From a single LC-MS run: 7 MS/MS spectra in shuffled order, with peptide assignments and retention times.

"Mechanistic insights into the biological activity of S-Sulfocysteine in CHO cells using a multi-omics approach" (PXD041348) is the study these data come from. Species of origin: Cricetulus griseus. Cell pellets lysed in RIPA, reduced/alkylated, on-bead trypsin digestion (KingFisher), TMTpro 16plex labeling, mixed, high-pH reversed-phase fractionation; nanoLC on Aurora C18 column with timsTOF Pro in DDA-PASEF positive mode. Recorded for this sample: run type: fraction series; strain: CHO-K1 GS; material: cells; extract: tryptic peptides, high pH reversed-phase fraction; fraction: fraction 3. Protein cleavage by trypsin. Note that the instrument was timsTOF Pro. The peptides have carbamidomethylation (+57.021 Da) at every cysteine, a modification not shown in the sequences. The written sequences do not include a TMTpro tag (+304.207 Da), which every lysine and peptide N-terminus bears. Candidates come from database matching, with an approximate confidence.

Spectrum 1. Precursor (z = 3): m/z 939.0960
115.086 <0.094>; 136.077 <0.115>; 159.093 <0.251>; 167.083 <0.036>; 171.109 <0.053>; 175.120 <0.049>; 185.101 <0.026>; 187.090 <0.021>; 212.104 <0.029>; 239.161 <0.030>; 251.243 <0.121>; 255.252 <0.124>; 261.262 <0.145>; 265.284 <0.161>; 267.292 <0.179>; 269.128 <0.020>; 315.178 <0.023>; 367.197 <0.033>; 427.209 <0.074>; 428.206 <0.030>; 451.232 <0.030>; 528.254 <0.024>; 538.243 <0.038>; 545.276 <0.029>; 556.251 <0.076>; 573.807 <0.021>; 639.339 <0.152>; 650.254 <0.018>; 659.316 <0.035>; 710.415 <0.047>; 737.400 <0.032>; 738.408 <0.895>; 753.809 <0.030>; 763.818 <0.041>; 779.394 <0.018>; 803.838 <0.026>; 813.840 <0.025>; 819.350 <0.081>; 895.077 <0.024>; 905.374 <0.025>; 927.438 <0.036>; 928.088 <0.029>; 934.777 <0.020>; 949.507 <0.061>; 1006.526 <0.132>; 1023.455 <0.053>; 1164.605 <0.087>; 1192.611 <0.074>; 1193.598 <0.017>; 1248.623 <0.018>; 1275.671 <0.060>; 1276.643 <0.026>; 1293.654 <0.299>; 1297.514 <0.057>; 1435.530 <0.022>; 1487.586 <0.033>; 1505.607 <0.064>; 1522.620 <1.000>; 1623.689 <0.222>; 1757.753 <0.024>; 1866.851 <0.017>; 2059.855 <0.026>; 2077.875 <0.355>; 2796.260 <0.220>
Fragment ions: y1 +R (175.120) | y4 +QNQ (545.276) | y5 +N (659.316) | y6 +C (819.350) | y8 +GF (1023.455) | y11 +GGC (1297.514) | y13 +PQ (1522.620) | y14 +T (1623.689) | y15 2+ +W (905.374) | y18 +PNG (2077.875) | b3 +GNY (639.339) | b4 +V (738.408) | b6 +PN (949.507) | b7 +G (1006.526) | b8 +W (1192.611) | b9 +T (1293.654) | y4-NH3 (528.254) | y13-NH3 (1505.607) | y14-NH3 2+ (803.838) | y18-H2O (2059.855) | b9-NH3 (1276.643) | a4 (710.415) | a8 (1164.605) | internal PN (212.104) | internal PNGWT (556.251) | imm(Y) (136.077) | imm(W) (159.093)
Proposed sequence: GNYVPNGWTPQGGCGFCNQNQR - firm
Elution time: 99.4 minutes

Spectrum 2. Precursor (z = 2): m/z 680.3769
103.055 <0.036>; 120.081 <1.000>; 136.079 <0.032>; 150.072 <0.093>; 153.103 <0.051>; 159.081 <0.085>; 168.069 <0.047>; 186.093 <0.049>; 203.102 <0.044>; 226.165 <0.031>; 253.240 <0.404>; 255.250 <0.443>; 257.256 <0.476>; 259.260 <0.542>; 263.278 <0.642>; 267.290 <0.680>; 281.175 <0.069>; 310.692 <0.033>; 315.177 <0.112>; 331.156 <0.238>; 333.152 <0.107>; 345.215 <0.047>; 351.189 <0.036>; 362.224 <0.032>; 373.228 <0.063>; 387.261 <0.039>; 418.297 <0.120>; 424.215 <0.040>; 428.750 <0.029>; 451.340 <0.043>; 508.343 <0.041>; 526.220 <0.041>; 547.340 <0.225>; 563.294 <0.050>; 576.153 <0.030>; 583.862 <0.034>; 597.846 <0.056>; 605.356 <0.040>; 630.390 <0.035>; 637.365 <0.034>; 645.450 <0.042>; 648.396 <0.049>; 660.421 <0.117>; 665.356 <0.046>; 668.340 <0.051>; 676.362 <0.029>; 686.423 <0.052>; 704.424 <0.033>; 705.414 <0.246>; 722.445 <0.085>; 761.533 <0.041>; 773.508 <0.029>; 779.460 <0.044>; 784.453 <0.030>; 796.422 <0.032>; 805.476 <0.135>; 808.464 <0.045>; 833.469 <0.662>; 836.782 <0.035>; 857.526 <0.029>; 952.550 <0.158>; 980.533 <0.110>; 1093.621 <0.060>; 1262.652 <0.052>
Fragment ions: b1 +L (418.297) | b2 +E (547.340) | b3 +T (648.396) | b4 +G (705.414) | b5 +Q (833.469) | b6 +F (980.533) | b7 +I (1093.621) | b3-H2O (630.390) | a5 (805.476) | imm(F) (120.081)
Proposed sequence: LETGQFITF - firm
Elution time: 155.3 minutes

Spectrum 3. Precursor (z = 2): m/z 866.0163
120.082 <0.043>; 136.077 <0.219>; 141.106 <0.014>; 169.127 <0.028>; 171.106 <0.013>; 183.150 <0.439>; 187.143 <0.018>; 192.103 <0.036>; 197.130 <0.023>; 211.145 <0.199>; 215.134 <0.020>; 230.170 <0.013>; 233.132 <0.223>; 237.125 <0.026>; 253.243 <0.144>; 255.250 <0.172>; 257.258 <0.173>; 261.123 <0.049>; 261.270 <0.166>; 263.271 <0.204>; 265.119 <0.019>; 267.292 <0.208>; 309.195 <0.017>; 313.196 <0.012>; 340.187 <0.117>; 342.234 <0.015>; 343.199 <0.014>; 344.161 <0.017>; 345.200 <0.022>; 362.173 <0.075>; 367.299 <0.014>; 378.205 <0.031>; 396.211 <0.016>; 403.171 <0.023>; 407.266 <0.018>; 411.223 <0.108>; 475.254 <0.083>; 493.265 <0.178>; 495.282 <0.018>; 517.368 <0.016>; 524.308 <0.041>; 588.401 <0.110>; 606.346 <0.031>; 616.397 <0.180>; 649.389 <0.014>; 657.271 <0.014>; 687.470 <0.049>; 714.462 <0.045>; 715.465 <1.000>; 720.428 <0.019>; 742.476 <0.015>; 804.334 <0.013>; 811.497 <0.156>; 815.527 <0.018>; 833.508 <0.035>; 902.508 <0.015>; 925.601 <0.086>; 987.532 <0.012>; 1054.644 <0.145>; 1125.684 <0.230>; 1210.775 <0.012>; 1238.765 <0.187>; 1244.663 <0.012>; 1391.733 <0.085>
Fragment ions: y3 +YTL (396.211) | y4 +P (493.265) | y5 +L (606.346) | b3 +TPI (616.397) | b4 +V (715.465) | b6 +PL (925.601) | b7 +E (1054.644) | b8 +A (1125.684) | b9 +L (1238.765) | y3-H2O (378.205) | y4-H2O (475.254) | a3 (588.401) | a4 (687.470) | a9 (1210.775) | internal PI-CO (183.150) | internal VP (197.130) | internal PI (211.145) | internal YT-CO (237.125) | internal PY (261.123) | internal YT (265.119) | internal PLE (340.187) | internal PYT-H2O (344.161) | internal PYT (362.173) | internal PIVP (407.266) | internal PLEA (411.223) | internal PLEAL (524.308) | internal PIVPLE (649.389) | imm(Y) (136.077)
Proposed sequence: TPIVPLEALPYTL - firm
Elution time: 173.2 minutes

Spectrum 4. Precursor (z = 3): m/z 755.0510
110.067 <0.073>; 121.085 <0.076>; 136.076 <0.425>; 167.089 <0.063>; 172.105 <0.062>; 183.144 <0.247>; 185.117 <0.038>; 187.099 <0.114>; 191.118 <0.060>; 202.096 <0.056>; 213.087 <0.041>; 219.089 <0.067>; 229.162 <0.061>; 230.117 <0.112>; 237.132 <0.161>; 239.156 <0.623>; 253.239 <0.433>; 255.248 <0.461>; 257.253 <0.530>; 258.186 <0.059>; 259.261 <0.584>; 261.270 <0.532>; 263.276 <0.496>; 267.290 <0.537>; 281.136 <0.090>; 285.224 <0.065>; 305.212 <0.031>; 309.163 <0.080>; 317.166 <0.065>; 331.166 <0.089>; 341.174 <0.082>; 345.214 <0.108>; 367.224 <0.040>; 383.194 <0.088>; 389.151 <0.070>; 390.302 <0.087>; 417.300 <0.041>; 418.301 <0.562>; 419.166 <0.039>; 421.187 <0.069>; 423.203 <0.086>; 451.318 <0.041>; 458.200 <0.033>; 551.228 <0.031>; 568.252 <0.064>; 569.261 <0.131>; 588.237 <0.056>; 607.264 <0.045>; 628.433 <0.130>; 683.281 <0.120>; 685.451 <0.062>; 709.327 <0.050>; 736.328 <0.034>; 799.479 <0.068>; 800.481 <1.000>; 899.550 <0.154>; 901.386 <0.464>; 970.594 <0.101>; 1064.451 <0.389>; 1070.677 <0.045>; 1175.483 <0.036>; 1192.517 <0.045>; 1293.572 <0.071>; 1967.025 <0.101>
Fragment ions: y4 (568.252) | y5 +D (683.281) | y7 +FA (901.386) | y8 +Y (1064.451) | y9 +Q (1192.517) | y10 +T (1293.572) | b1 +L (418.301) | b3 +PI (628.433) | b4 +G (685.451) | b5 +D (800.481) | b6 +V (899.550) | b7 +A (970.594) | b15 (1967.025) | y4-NH3 (551.228) | y9-NH3 (1175.483) | y9-NH3 2+ (588.237) | a1 (390.302) | internal PIGD (383.194) | internal ADRD (458.200) | imm(Y) (136.076) | tag ion (305.212)
Proposed sequence: LPIGDVATQYFADRDMF - firm
Elution time: 167.7 minutes

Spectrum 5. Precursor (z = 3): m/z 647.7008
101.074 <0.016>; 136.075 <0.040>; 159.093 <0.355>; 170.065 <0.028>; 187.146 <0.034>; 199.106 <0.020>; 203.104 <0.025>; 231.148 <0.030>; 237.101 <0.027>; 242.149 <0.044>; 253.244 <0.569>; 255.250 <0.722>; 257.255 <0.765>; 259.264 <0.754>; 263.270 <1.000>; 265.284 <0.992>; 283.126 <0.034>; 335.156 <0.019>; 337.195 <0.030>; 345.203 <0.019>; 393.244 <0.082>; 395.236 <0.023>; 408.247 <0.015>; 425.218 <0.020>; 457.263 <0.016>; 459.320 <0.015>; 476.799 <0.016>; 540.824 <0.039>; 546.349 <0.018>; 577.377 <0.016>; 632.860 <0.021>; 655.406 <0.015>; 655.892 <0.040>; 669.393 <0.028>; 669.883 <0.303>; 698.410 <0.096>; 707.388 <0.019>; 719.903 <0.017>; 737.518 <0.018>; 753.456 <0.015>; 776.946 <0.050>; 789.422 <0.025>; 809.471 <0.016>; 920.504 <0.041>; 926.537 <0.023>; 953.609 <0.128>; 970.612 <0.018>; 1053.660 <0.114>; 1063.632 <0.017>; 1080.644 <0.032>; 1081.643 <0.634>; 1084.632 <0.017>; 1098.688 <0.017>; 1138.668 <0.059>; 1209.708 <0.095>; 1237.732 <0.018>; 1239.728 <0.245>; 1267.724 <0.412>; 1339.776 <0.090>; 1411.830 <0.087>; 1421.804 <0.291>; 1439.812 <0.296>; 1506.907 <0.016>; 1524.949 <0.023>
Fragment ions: b1 +K (737.518) | b4 +SEQ (1081.643) | b5 +W (1267.724) | b6 2+ +A (669.883) | b7 +T (1439.812) | b8 2+ +I (776.946) | y2-H2O (242.149) | b4-H2O (1063.632) | b7-H2O (1421.804) | a5 (1239.728) | imm(W) (159.093)
Proposed sequence: KSEQWATIEQL - firm
Elution time: 118.7 minutes

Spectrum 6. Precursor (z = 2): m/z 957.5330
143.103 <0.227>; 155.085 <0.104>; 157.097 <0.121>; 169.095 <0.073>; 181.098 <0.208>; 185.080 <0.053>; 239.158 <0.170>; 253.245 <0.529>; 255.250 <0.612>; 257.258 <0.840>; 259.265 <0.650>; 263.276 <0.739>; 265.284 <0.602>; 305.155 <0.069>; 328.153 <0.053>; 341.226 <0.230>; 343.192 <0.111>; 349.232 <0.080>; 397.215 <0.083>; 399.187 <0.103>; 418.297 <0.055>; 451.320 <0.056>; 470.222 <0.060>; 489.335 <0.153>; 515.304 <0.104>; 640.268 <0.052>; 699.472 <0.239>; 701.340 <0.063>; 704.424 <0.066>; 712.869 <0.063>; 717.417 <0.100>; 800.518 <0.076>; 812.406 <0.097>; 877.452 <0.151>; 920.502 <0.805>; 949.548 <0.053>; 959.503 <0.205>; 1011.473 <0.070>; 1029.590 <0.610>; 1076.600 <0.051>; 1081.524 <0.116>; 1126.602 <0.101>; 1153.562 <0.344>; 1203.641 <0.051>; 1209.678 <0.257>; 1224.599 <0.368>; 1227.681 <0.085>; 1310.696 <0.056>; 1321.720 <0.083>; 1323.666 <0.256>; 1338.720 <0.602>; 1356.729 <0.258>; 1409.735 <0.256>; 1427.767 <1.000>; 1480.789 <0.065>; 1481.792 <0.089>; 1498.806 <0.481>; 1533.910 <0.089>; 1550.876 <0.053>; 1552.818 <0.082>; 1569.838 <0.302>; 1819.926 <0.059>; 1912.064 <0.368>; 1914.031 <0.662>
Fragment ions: b1 +L (418.297) | b2 +A (489.335) | b4 +PI (699.472) | b5 +T (800.518) | b7 +ND (1029.590) | b9 +PT (1227.681) | b10 +E (1356.729) | b11 +A (1427.767) | b12 +A (1498.806) | b13 +A (1569.838) | b9-H2O (1209.678) | b10-H2O (1338.720) | b12-H2O (1480.789) | b13-NH3 (1552.818) | internal PTEA (399.187) | internal PTEAA (470.222) | b12-H2O M+1 (1481.792)
Proposed sequence: LAPITNDPTEAAAVGAV - firm
Elution time: 135.1 minutes

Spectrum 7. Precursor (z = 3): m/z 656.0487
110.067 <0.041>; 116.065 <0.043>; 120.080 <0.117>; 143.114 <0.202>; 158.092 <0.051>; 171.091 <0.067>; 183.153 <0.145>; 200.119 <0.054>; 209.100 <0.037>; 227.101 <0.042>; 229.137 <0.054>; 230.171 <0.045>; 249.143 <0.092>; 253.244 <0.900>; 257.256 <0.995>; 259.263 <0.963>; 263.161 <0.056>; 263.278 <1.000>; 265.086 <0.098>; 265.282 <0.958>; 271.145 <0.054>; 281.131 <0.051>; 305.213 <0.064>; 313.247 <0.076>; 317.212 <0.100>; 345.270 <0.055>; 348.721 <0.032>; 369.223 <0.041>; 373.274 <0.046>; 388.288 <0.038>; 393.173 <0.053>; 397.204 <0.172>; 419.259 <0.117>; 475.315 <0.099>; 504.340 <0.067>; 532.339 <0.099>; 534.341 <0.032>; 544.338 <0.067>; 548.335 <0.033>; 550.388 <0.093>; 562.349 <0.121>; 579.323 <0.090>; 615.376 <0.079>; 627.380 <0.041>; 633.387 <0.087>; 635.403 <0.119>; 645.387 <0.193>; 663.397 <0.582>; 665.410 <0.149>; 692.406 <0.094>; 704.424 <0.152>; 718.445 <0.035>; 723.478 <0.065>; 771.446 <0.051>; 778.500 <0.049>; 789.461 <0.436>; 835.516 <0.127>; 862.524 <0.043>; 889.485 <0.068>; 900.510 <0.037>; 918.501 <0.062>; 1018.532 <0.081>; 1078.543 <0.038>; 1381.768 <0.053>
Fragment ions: y2 +KV (550.388) | y3 +D (665.410) | y4 +L (778.500) | y5 +G (835.516) | b2 +GI (475.315) | b3 +S (562.349) | b4 +T (663.397) | b6 +PE (889.485) | b7 +E (1018.532) | b3-H2O (544.338) | b4-H2O (645.387) | a4 (635.403) | tag ion (305.213)
Proposed sequence: GISTPEELGLDKV - firm
Elution time: 126.6 minutes